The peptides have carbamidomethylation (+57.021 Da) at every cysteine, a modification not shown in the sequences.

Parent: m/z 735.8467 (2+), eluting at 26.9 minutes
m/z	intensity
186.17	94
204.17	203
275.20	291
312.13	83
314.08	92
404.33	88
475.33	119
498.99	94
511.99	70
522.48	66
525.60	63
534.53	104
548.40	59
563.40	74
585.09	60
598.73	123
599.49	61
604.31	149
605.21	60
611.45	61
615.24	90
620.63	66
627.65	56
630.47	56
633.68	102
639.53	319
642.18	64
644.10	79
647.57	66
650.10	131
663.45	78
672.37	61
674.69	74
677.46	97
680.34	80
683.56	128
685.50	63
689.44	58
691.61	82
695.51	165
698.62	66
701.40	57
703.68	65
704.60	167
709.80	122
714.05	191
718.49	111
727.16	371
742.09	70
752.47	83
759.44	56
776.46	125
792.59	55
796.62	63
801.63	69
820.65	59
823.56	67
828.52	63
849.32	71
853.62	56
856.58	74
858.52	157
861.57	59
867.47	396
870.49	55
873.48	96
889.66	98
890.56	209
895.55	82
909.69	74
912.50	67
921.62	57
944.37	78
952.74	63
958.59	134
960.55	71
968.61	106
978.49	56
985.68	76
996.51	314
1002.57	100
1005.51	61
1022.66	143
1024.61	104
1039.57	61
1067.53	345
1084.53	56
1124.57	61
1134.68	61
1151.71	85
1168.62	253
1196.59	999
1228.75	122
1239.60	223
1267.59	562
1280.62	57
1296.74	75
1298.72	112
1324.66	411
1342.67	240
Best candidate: TAFERFDEAEAGK 0.99
Modified residues: none
Precursor mass error: +0.1 ppm
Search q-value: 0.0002
Observed mass: 1469.679 Da
Stretches of unproven order: R5-F6
Fragment ions:
b(10): 1196.59
b(11): 1267.59
b(12): 1324.66
b(7): 867.47
precursor-H2O^2: 727.16
b(9): 1067.53
b(8): 996.51
y(3): 275.20
a(10): 1168.62
a(11): 1239.60
y(2): 204.17
y(6): 604.31
y(9): 1022.66
y(11)^2: 650.10
y(5): 475.33
y(11): 1298.72
b(9)^2: 534.53
b(8)^2: 498.99
y(2)-H2O: 186.17
y(4): 404.33
y(10): 1151.71
b(6): 752.47
y(9)^2: 511.99
y(12)^2: 685.50
a(9): 1039.57
y(9)-NH3: 1005.51
y(7)-H2O: 701.40
y(11)-H2O: 1280.62
b(8)-H2O: 978.49

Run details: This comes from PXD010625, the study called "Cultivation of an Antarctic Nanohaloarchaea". Sample conditions: run type: fraction series; organism: Candidatus Nanohaloarchaeum antarcticus with Halorubrum lacusprofundi (enrichment co-culture); material: cells (whole cell protein extract); extract: SDS-PAGE gel slice, in-gel trypsin digest; fraction: gel slice 52-95 kDa. Proteins were cut into peptides with trypsin. Mass spectrometer used: Orbitrap Fusion Lumos. Low-resolution MS/MS; allow 0.5 m/z on fragment masses.